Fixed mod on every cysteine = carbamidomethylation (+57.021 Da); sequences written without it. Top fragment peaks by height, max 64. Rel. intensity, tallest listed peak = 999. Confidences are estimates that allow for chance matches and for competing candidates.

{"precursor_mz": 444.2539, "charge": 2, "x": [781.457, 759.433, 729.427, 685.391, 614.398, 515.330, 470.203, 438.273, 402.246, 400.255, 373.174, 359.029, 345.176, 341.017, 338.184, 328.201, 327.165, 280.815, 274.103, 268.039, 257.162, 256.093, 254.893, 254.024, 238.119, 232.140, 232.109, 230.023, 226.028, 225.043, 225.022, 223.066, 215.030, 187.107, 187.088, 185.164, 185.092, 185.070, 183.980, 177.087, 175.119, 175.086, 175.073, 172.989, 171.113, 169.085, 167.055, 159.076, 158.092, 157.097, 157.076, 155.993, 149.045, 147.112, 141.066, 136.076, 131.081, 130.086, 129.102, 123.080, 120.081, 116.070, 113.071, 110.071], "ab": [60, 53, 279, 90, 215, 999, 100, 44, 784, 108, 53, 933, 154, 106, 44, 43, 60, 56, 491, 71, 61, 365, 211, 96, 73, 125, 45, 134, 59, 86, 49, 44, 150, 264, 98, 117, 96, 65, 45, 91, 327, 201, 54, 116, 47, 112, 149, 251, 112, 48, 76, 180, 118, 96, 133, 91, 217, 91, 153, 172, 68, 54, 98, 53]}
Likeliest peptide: ASDVIGAVR
Estimated confidence: 0.90
Modifications: none | Calculated monoisotopic mass: 886.4872 Da | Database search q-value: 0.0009 | Protein: Small ribosomal subunit protein uS5 (rpsE, Q31L23) | Location: 67-75 | Protein's organism: Synechococcus elongatus
Matched peaks: 131.081 (a2) | 141.066 (b2-H2O) | 158.092 (y1-NH3) | 159.076 (b2) | 171.113 (internal IG) | 175.119 (y1) | 256.093 (b3-H2O) | 257.162 (y2-NH3) | 274.103 (b3) | 328.201 (y3-NH3) | 345.176 (a4) | 373.174 (b4) | 402.246 (y4) | 515.330 (y5) | 614.398 (y6) | 729.427 (y7)

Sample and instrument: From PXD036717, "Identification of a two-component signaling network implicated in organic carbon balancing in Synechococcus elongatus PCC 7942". The sample was obtained from Synechococcus elongatus PCC 7942 = FACHB-805. The study looks for two-component signaling proteins in Synechococcus elongatus PCC 7942 that may sense sugar or energy status, using a strain engineered to export sucrose (CscB-SPS). Proximity labeling with APEX2 fused to RpaA, CikB, ManS or NblS mapped the protein interactors of each factor against the parent strain without the fusion. The runs here are combined search outputs for each bait-versus-control comparison. Sample details: strain: PCC 7942; material: cells; genotype: sucrose export strain (CscB-SPS); extract: streptavidin-enriched biotinylated proteins; comparison: ManS-APEX2 bait versus parent strain without fusion. Protease: trypsin. Run on Q Exactive. Fragment m/z values are singly charged equivalents where a charge could be assigned, and as recorded otherwise.